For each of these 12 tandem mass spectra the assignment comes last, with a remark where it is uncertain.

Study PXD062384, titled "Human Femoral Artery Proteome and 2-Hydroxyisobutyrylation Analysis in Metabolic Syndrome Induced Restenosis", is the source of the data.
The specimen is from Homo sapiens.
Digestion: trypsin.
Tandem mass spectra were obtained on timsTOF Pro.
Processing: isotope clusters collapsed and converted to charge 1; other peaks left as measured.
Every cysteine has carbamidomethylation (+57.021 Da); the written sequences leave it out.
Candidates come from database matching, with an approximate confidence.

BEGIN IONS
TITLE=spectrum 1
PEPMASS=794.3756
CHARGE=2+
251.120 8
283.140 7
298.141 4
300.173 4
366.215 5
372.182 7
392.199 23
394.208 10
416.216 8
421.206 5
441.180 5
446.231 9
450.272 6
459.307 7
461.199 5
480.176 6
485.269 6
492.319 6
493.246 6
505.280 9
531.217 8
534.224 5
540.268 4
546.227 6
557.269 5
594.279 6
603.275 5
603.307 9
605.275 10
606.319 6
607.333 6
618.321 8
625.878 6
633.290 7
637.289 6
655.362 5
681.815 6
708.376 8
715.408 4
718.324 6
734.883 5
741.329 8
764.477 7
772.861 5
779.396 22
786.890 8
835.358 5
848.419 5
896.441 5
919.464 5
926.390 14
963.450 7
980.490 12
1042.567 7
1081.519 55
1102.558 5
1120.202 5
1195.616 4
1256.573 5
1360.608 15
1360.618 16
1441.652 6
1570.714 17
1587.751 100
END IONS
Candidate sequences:
1) NISFTVWDVGGQDK + a sodium ion in place of a proton (+21.982 Da) (site open): weak, 40%
2) none of these: weak, 60%
Peak assignments:
1360.618	y12
926.390	y8
603.307	y6
372.182	y3-18
637.289	y11(2+)
1441.652	b13
848.419	b7
1256.573	y11-17
298.141	b3-17

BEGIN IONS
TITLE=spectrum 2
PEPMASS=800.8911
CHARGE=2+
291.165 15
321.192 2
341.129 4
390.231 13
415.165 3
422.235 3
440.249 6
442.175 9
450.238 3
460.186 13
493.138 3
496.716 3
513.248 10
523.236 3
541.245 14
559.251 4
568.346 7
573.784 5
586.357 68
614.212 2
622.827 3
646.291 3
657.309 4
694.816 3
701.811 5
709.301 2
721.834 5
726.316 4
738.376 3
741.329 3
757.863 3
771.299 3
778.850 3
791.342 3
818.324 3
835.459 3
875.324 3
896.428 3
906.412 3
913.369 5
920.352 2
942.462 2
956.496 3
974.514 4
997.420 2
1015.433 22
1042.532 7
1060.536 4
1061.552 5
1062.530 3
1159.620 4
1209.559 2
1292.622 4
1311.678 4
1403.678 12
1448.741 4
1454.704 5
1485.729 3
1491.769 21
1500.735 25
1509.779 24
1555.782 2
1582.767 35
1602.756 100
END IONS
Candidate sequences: none found

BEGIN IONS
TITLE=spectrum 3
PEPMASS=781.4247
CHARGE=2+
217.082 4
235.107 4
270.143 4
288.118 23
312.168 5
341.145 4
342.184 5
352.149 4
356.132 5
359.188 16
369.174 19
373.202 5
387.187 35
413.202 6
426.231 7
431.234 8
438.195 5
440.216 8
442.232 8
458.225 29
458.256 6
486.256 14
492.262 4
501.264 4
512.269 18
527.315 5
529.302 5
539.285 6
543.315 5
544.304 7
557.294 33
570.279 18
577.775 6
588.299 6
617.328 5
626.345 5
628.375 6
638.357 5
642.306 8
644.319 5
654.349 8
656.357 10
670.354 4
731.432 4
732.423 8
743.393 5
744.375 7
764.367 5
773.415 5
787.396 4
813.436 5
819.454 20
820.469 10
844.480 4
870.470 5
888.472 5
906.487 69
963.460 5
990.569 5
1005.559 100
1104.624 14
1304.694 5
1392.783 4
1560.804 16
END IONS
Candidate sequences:
1) AVSEAVVSSVNTVATK: strong, 90%
Peak assignments:
1005.559	y10
906.487	y9
387.187	b4
557.294	b6
458.225	b5
288.118	internal SEA
819.454	y8
369.174	b4-18
1104.624	y11
656.357	b7
732.423	y7
440.216	b5-18
544.304	y11-17(2+)
539.285	b6-18
743.393	b8
1304.694	y13
638.357	b7-18
888.472	y9-18
217.082	internal SE

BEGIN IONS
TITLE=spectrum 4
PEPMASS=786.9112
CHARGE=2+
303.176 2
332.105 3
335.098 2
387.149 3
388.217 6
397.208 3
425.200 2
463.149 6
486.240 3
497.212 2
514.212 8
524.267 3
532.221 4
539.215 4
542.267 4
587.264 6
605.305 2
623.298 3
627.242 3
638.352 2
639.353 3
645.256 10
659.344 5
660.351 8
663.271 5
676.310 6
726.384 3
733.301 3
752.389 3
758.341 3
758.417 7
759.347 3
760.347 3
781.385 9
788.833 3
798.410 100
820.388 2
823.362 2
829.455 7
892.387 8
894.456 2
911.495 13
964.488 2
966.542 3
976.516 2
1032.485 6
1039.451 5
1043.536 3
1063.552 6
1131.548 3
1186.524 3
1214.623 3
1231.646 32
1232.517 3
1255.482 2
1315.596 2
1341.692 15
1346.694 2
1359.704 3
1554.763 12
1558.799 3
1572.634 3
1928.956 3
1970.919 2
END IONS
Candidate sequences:
1) VNQPASFAVQLN[Deamidated]GAR: strong, 90%
2) VNQPASFAVQ[Deamidated]LNGAR: very weak, 10%
Peak assignments, assuming the first:
1231.646	y12
1341.692	y13-18
758.417	y7
829.455	y8
1063.552	y10
659.344	y6
1359.704	y13
1214.623	y12-17
303.176	y3
976.516	y9

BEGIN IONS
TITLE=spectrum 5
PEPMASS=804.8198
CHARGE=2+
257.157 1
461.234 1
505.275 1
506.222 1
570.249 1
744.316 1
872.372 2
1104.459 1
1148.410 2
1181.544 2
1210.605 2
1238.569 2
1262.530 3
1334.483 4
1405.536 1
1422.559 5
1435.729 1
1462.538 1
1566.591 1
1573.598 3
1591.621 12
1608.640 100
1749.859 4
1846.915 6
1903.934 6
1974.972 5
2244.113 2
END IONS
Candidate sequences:
1) WCGTTQNYDADQK, carrying a sodium ion in place of a proton (+21.982 Da) at an undetermined site: weak, 40%
2) none of these: weak, 60%
Peak assignments:
1608.640	p
1422.559	y12
1334.483	b11
1262.530	y11
1148.410	b9
1405.536	y12-17
461.234	y4
1104.459	y9
1462.538	b12

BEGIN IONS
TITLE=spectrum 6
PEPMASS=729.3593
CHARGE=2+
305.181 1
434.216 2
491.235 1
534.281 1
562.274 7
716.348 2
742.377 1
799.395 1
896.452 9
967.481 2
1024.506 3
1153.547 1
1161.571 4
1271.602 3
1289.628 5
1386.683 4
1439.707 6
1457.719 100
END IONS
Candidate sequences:
1) APQHGAPGPGPADASK: very strong, 99%
Peak assignments:
1457.719	p
896.452	y10
562.274	b6
1289.628	y14
1386.683	y15
1161.571	y13
1271.602	y14-18
1024.506	y12
716.348	b8
434.216	b4
967.481	b11
491.235	b5
534.281	a6
742.377	y8
799.395	y9
1153.547	b13
305.181	y3

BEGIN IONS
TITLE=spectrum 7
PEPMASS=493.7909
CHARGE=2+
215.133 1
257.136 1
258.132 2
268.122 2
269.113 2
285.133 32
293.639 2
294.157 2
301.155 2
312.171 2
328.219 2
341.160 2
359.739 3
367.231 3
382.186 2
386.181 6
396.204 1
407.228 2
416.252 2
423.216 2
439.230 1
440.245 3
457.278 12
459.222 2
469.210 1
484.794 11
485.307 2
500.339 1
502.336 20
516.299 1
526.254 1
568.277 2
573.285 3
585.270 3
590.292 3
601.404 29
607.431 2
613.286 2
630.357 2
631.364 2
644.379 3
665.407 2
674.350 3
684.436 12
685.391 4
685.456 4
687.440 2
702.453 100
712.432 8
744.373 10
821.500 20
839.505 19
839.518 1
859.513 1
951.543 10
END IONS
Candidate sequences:
1) FHTVTLLR: strong, 95%
Peak assignments:
702.453	y6
285.133	b2
601.404	y5
821.500	y7-18
502.336	y4
839.505	y7
684.436	y6-18
484.794	p-18(2+)
386.181	b3
485.307	y4-17
568.277	b5-18
439.230	internal HTVT
257.136	a2

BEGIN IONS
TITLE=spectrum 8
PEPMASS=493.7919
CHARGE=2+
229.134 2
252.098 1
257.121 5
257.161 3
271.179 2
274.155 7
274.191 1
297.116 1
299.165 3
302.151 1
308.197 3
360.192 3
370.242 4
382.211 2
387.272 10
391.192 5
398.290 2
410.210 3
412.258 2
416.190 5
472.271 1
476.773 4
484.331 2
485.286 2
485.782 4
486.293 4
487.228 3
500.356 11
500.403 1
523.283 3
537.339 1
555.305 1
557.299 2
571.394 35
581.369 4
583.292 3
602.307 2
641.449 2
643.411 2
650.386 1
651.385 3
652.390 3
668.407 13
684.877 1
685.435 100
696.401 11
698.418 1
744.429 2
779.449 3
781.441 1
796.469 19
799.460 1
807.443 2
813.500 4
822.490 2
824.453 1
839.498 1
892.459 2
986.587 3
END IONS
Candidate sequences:
1) [Delta:H(2)C(2)]-FQNALLVR: weak, 45%
2) [Delta:H(2)C(2)]-FQNALIVR: weak, 45%
Peak assignments, assuming the first:
685.435	y6
571.394	y5
796.469	y7-17
668.407	y6-17
500.356	y4
387.272	y3
274.155	a2
416.190	b3
370.242	y3-17
813.500	y7
487.228	b4
257.161	y2-17
583.292	b5-17
412.258	internal NALL
485.286	p-17(2+)
274.191	y2
302.151	b2

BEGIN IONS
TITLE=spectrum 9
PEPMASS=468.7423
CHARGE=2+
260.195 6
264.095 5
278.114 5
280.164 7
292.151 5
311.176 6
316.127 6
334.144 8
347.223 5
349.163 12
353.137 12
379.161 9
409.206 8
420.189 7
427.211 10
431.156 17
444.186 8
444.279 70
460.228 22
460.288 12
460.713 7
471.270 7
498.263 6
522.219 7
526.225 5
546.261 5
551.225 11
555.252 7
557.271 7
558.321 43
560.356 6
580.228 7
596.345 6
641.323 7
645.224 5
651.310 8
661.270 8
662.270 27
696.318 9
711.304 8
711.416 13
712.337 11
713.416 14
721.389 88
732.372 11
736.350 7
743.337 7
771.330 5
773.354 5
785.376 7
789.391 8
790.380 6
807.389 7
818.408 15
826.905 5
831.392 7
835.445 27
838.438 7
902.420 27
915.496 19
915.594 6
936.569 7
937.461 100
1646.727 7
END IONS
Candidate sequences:
1) TNYNPSLK: very strong, 99%
Peak assignments:
721.389	y6
444.279	y4
558.321	y5
835.445	y7
460.228	p-17(2+)
818.408	y7-17
379.161	b3
409.206	y7-18(2+)
260.195	y2
790.380	b7
347.223	y3
773.354	b7-17

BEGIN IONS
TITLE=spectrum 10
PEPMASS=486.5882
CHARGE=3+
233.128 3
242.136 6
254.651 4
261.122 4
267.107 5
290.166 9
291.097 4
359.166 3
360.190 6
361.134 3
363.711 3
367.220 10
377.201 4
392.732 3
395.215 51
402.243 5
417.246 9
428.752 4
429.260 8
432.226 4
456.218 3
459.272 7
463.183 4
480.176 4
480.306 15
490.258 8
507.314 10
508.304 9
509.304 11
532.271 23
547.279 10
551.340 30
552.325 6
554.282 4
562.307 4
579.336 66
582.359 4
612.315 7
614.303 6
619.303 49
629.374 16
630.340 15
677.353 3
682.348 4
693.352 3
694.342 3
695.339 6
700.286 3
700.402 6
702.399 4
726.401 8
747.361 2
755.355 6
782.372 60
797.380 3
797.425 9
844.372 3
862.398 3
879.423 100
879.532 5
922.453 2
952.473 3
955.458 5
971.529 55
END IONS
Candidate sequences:
1) RTHLAPYSDELR: very strong, 99%
Peak assignments:
879.423	y7
579.336	b5
782.372	y6
395.215	b3
619.303	y5
551.340	a5
532.271	y4
480.306	a4
367.220	a3
417.246	y3
508.304	b4
261.122	internal PY
254.651	b4(2+)
377.201	b3-18
562.307	b5-17
463.183	internal PYSD
233.128	internal PY-28
862.398	y7-17

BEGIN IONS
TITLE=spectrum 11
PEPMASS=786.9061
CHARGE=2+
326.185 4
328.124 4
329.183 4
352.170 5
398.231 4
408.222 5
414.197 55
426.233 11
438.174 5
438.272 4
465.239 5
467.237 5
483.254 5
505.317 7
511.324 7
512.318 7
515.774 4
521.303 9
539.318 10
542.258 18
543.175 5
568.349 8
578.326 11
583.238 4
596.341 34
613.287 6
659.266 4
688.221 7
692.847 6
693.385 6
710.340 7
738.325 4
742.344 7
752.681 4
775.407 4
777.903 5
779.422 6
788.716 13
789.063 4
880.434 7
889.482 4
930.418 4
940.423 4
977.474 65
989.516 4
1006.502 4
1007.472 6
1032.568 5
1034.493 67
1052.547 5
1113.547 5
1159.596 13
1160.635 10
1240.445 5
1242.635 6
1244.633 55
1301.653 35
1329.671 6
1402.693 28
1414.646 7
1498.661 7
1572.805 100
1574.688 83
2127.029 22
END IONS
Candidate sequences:
1) GLTGPIGPPGPAGAN[Ammonia-loss]GEK: very weak, 35%
2) none of these: moderate, 65%
Peak assignments:
1572.805	p
1034.493	y12
977.474	y11
1244.633	y14
1301.653	y15
596.341	b7
1402.693	y16
426.233	b5
578.326	b7-18
539.318	b6
521.303	b6-18
568.349	a7
511.324	a6
693.385	b8
692.847	y16-18(2+)
777.903	p-18(2+)
408.222	b5-18
329.183	b4

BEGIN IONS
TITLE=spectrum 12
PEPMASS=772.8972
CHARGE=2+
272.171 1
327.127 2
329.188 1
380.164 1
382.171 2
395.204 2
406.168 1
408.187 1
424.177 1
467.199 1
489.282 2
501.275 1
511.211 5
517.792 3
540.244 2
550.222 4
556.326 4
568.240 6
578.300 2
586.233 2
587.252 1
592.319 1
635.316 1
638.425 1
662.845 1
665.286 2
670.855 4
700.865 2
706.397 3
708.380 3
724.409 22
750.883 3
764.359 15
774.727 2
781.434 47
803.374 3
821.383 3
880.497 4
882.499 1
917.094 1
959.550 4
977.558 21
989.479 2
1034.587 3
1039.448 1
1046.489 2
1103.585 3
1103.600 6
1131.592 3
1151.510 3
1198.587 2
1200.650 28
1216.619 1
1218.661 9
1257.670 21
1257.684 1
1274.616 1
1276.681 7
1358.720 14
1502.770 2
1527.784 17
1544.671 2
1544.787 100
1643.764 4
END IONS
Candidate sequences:
1) GETGPS[Dehydrated]GPVGPAGAVGPR: strong, 85%
2) none of these: very weak, 15%
Peak assignments:
1544.787	p
781.434	y9
1200.650	y14
724.409	y8
977.558	y11
1257.670	y15
764.359	b9
1358.720	y16
568.240	b7
1103.600	y13
511.211	b6
556.326	y6
550.222	b7-18
670.855	y16-18(2+)
880.497	y10
517.792	y12(2+)
1034.587	y12
821.383	b10
803.374	b10-18
489.282	y11(2+)
540.244	a7
327.127	b4-18
1198.587	b15-18
989.479	b12
665.286	b8
1046.489	b13
1216.619	b15
272.171	y2
592.319	y14-17(2+)
329.188	y3
424.177	b5-18